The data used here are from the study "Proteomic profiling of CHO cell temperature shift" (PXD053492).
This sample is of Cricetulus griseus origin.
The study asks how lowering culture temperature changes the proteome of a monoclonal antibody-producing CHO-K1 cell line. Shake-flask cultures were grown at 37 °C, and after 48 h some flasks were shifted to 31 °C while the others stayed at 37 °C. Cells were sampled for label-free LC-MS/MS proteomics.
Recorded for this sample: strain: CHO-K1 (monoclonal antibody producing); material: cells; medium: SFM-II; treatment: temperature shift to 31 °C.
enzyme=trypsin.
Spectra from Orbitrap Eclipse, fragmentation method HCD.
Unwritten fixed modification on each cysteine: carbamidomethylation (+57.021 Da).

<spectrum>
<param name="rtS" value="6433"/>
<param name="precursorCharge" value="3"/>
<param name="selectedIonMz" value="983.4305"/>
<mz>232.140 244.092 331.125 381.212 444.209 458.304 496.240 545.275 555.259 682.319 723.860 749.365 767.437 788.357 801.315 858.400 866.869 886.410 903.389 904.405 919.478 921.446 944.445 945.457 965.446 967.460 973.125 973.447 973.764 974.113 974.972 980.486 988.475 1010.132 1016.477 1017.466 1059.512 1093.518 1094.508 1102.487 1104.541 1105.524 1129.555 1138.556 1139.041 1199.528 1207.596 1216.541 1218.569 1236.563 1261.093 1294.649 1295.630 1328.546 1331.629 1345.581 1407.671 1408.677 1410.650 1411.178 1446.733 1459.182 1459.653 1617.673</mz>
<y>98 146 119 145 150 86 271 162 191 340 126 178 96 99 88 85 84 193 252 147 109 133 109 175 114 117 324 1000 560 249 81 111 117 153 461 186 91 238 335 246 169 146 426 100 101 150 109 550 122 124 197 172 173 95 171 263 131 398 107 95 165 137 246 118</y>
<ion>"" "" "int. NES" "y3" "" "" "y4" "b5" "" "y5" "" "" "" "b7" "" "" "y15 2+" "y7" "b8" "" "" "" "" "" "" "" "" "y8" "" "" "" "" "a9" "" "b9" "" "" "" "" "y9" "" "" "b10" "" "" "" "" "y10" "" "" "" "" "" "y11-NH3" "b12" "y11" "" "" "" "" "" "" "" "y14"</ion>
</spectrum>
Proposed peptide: KADMVNEDLLSDGTNENESGFWDSFK - 99%
Theoretical neutral mass: 2947.2818 Da; Mass error: -4.1 ppm; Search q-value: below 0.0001; Precursor neutral mass: 2947.270 Da; Order taken from the database: K1-V5, N6-E7, G13-N15, G20-F21, S24-K26